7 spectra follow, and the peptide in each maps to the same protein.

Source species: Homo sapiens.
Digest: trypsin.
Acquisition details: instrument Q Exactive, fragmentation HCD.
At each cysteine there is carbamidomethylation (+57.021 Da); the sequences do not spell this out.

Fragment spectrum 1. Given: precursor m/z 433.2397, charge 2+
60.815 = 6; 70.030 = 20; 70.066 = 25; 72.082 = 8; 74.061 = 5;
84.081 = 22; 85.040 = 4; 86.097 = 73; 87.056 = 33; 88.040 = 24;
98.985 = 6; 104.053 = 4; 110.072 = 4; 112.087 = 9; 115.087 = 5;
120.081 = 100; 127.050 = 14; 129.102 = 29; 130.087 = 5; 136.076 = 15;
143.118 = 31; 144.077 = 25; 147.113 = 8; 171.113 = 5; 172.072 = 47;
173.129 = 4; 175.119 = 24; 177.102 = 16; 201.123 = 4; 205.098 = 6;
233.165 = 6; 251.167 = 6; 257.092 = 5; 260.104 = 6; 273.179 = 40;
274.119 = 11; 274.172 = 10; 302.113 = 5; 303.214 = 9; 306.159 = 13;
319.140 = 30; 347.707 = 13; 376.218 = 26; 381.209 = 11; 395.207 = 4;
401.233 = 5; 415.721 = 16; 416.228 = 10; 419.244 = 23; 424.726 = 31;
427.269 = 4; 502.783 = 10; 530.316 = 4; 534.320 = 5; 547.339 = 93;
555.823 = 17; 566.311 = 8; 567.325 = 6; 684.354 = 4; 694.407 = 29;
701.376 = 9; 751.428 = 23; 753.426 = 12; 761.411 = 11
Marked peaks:
- 147.113: y1 +K
- 303.214: y2 +R
- 547.339: y4 +LM
- 274.172: y4++
- 694.407: y5 +F
- 347.707: y5++
- 751.428: y6 +G
- 376.218: y6++
- 172.072: b2 +NG
- 319.140: b3 +F
- 129.102: y1-H2O
- 130.087: y1-NH3
- 530.316: y4-NH3
- 302.113: b3-NH3
- 87.056: a1
- 144.077: a2
- 424.726: precursor-NH3++
- 177.102: int(GF-CO)
- 205.098: int(GF)
- 401.233: int(LMR)
- 84.081: immonium K-NH3
- 86.097: immonium L/I
- 104.053: immonium M
- 112.087: immonium R-NH3
- 120.081: immonium F
Rank 1: NGFLMRK
Confidence in the match: 99%

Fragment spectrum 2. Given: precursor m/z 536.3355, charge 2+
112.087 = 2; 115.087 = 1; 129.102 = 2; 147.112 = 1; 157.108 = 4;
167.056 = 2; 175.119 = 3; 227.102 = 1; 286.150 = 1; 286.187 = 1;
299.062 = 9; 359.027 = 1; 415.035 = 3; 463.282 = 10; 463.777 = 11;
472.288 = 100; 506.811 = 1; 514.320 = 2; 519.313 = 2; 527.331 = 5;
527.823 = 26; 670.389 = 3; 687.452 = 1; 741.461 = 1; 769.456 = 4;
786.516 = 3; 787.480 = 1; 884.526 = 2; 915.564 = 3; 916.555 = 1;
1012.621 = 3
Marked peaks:
- 147.112: y1 +K
- 687.452: y6
- 786.516: y7 +V
- 915.564: y8 +E
- 286.150: b2 +RE
- 670.389: b6
- 769.456: b7 +V
- 463.282: b8++ +R
- 129.102: y1-H2O
- 286.187: y2-NH3
- 741.461: a7
- 527.331: precursor-H2O++
- 527.823: precursor-NH3++
- 112.087: immonium R-NH3
Rank 1: REVITAVRK
Confidence in the match: 99%

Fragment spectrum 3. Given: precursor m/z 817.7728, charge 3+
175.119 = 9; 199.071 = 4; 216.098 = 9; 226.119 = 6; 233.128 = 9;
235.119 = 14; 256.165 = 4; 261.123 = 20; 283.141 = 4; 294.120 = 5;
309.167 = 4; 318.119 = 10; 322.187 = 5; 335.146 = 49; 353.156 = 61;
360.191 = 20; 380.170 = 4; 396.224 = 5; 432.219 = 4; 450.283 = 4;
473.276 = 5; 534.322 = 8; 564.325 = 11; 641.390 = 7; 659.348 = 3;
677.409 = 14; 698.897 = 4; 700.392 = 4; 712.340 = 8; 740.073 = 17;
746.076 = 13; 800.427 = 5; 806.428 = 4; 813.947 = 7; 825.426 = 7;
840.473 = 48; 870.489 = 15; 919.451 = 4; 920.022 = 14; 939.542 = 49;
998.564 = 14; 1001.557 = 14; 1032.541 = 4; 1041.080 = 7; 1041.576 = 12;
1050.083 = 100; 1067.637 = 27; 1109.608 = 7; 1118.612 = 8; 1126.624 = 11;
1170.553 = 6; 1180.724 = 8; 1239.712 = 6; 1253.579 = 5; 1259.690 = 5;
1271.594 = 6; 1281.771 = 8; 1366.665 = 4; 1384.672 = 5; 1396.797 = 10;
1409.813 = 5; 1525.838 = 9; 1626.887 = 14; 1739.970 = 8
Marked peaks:
- 175.119: y1 +R
- 322.187: y2 +F
- 450.283: y3 +K
- 564.325: y4 +N
- 677.409: y5 +L
- 840.473: y6 +Y
- 939.542: y7 +V
- 1067.637: y8 +K
- 534.322: y8++
- 1180.724: y9 +L
- 1281.771: y10 +T
- 641.390: y10++
- 1396.797: y11 +D
- 698.897: y11++
- 1525.838: y12 +E
- 1626.887: y13 +T
- 813.947: y13++
- 1739.970: y14 +L
- 870.489: y14++
- 920.022: y15++ +V
- 1001.557: y16++ +Y
- 1050.083: y17++ +P
- 700.392: y17+++
- 1118.612: y18++ +H
- 746.076: y18+++
- 216.098: b2 +SQ
- 353.156: b3 +H
- 712.340: b6 +PYV
- 825.426: b7 +L
- 1170.553: b10 +TED
- 1271.594: b11 +T
- 1384.672: b12 +L
- 806.428: b14++ +KV
- 1041.080: y17-H2O++
- 1041.576: y17-NH3++
- 1109.608: y18-H2O++
- 199.071: b2-NH3
- 335.146: b3-H2O
- 1253.579: b11-H2O
- 1366.665: b12-H2O
- 233.128: int(PY-CO)
- 235.119: int(HP)
- 261.123: int(PY)
- 360.191: int(PYV)
- 473.276: int(PYVL)
Rank 1: SQHPYVLTEDTLKVYLNKFR
Confidence in the match: 99%

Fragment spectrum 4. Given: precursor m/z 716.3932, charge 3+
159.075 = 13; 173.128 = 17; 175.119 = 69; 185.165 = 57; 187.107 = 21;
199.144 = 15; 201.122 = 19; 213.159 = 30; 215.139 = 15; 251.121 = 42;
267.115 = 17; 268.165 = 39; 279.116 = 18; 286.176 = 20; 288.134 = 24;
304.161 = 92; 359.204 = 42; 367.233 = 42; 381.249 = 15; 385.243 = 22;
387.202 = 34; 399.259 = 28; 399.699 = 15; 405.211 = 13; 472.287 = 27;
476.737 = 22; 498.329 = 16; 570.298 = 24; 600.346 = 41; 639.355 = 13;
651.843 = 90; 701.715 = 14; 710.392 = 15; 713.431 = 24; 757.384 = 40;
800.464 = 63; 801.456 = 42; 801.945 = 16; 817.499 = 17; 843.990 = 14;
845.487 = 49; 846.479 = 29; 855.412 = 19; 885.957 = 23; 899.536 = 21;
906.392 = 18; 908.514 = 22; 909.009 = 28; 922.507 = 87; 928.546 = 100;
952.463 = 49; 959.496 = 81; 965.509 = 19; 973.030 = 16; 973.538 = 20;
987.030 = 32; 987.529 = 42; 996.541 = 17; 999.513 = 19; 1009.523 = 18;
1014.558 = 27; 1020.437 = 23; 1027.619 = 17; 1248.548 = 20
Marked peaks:
- 175.119: y1 +R
- 304.161: y2 +E
- 757.384: y6
- 999.513: y8 +EL
- 651.843: y10++ +FR
- 213.159: b2 +LV
- 845.487: b7
- 639.355: b10++ +FRE
- 922.507: b15++
- 987.030: b16++ +E
- 885.957: y14-NH3++
- 959.496: y15-NH3++
- 185.165: a2
- 710.392: precursor-H2O+++
- 987.529: b16++ iso1
Rank 1: LVFTVREFRELPNIEER
Confidence in the match: 98%

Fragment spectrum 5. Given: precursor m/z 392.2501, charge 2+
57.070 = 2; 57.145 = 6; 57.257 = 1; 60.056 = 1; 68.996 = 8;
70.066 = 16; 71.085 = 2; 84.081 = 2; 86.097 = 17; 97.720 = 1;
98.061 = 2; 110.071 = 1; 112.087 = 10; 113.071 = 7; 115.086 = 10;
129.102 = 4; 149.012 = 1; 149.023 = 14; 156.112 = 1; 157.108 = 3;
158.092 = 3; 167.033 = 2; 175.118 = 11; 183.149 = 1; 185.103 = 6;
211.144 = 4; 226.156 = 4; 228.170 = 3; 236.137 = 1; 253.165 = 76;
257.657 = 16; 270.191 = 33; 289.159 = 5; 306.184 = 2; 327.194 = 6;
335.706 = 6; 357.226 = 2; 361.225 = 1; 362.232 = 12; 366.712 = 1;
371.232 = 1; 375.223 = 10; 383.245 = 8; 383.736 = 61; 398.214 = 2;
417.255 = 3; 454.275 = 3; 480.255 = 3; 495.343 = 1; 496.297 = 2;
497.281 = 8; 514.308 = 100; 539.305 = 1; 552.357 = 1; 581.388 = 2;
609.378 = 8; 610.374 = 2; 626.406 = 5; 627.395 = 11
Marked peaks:
- 175.118: y1 +R
- 289.159: y3 +GG
- 417.255: y4 +K
- 514.308: y5 +P
- 257.657: y5++
- 335.706: y6++ +R
- 270.191: b2 +LR
- 495.343: b4 +PK
- 552.357: b5 +G
- 609.378: b6 +G
- 157.108: y1-H2O
- 158.092: y1-NH3
- 497.281: y5-NH3
- 327.194: y6-NH3++
- 253.165: b2-NH3
- 581.388: a6
- 383.245: precursor-H2O++
- 383.736: precursor-NH3++
- 226.156: int(PK)
- 70.066: immonium P
- 84.081: immonium K-NH3
- 86.097: immonium L/I
- 112.087: immonium R-NH3
Rank 1: LRPKGGR
Confidence in the match: 99%

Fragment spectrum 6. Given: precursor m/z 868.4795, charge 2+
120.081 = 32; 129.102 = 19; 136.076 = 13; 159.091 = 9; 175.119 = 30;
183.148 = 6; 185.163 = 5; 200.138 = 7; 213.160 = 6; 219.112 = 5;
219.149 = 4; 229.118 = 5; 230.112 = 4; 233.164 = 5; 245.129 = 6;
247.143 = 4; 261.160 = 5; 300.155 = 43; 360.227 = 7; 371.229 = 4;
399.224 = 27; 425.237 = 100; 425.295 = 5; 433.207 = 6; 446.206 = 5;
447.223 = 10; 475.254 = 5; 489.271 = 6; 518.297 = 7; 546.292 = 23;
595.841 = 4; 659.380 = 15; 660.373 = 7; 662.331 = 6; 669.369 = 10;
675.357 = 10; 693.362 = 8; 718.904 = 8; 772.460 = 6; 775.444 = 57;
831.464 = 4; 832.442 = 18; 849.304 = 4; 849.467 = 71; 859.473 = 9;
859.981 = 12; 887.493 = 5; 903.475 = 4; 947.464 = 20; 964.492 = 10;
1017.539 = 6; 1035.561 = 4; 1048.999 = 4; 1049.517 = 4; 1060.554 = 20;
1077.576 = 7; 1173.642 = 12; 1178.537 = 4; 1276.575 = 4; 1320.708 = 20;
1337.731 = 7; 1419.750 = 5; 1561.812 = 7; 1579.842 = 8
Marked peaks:
- 175.119: y1 +R
- 849.467: y7
- 425.237: y7++
- 964.492: y8 +D
- 1077.576: y9 +L
- 595.841: y10++ +L
- 1337.731: y11 +F
- 669.369: y11++
- 718.904: y12++ +V
- 775.444: y13++ +I
- 300.155: b3 +ADI
- 399.224: b4 +V
- 546.292: b5 +F
- 659.380: b6 +L
- 772.460: b7 +L
- 887.493: b8 +D
- 831.464: y7-H2O
- 832.442: y7-NH3
- 947.464: y8-NH3
- 1060.554: y9-NH3
- 1173.642: y10-NH3
- 1320.708: y11-NH3
- 371.229: a4
- 518.297: a5
- 859.473: precursor-H2O++
- 185.163: int(IV-CO)
- 213.160: int(IV)
- 219.149: int(VF-CO)
- 229.118: int(DI)
- 233.164: int(FL-CO)
- 247.143: int(VF)
- 261.160: int(FL)
- 360.227: int(IVF)
- 475.254: int(DIVF)
- 489.271: int(FLLD)
- 120.081: immonium F
- 859.981: precursor-H2O++ iso1
Rank 1: ADIVFLLDGSINFRR
Confidence in the match: 99%

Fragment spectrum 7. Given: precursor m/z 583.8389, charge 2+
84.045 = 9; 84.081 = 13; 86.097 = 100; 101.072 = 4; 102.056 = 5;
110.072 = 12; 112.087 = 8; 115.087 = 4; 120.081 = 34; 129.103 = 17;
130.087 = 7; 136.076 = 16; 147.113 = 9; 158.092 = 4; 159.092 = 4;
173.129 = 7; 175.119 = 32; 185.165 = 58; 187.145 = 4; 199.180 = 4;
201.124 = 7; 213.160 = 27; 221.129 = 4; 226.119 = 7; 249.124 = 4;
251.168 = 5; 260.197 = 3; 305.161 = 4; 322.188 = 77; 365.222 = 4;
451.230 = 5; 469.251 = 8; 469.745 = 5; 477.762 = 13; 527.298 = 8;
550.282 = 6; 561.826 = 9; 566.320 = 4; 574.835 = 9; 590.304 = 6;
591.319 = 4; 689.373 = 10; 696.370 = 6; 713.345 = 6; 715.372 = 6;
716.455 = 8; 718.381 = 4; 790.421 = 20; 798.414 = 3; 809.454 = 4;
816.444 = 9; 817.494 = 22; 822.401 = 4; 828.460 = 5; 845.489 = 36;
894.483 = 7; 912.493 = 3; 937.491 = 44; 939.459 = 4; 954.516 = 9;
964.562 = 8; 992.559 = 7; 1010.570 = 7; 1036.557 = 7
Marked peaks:
- 175.119: y1 +R
- 322.188: y2 +F
- 451.230: y3 +E
- 954.516: y7
- 477.762: y7++
- 527.298: y8++ +V
- 213.160: b2 +LV
- 845.489: b7
- 992.559: b8 +F
- 158.092: y1-NH3
- 305.161: y2-NH3
- 590.304: y4-NH3
- 689.373: y5-NH3
- 790.421: y6-NH3
- 937.491: y7-NH3
- 469.251: y7-NH3++
- 1036.557: y8-NH3
- 828.460: b7-NH3
- 185.165: a2
- 817.494: a7
- 964.562: a8
- 574.835: precursor-H2O++
- 173.129: int(TV-CO)
- 201.124: int(TV)
- 221.129: int(FT-CO)
- 249.124: int(FT)
- 84.045: immonium E-H2O
- 86.097: immonium L/I
- 102.056: immonium E
- 112.087: immonium R-NH3
- 120.081: immonium F
Rank 1: LVFTVREFR
Confidence in the match: 99%

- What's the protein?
  Collagen alpha-3(VI) chain (COL6A3, P12111).